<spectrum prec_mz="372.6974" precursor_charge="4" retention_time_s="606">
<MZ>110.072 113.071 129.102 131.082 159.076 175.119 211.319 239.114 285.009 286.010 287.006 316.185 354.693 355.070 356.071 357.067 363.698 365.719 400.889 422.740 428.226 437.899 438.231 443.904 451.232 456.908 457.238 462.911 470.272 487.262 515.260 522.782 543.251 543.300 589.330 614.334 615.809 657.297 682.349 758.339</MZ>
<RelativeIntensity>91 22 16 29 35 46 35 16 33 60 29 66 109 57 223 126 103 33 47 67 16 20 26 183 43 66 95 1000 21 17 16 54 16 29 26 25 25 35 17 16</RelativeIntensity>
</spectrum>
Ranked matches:
1. TGERAENVATQRR (confident, 99%)
Calculated monoisotopic mass: 1486.7601 Da | Mass error: +0.3 ppm | Intensity explained: 56% | Source protein: Zinc finger protein 106 (ZNF106, Q9H2Y7) | Residues: 923-935 | Observed mass: 1486.760 Da | Stretches of unproven order: A9-R12
What each peak is:
a2: 131.082
b2: 159.076
y1: 175.119
y5^2: 316.185
y6^2: 365.719
y10^3: 400.889
y7^2: 422.740
y11^3: 443.904
y12^3: 462.911
y8^2: 487.262
b5: 515.260
y9^2: 522.782
y4-NH3: 543.300
y5-NH3: 614.334
b7: 758.339

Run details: The sample originates from Homo sapiens. Sample conditions: strain: U2OS; material: cells; method: Q Exactive HF; fraction: F3. Proteins were digested with trypsin. Fragmentation mode: HCD.